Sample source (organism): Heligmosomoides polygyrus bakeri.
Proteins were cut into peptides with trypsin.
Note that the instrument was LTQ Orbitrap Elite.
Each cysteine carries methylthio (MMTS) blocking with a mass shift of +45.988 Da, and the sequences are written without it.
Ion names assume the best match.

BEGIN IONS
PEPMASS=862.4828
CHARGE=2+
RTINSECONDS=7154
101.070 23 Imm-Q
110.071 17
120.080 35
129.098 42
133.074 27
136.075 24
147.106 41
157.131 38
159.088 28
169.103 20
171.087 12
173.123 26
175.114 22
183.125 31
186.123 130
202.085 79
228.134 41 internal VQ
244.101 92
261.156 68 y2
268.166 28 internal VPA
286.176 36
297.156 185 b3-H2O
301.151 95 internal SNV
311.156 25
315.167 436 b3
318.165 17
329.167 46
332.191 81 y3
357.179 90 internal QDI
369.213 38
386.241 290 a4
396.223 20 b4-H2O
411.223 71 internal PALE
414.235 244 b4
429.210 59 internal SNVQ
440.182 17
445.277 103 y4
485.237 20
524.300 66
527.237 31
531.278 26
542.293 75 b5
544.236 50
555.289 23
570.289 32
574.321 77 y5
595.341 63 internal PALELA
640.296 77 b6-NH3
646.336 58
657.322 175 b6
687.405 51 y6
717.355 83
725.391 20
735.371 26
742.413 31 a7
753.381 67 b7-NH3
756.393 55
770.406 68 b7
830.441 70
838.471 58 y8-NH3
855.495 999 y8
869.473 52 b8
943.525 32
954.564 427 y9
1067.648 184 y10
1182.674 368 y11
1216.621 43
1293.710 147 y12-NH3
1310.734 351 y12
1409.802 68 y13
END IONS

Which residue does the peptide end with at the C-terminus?
Lysine, K.

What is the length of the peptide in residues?
16 residues in total.

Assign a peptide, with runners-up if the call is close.
ISNVQDIVPALELANK
Est. probability: 99%

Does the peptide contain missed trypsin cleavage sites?
None present.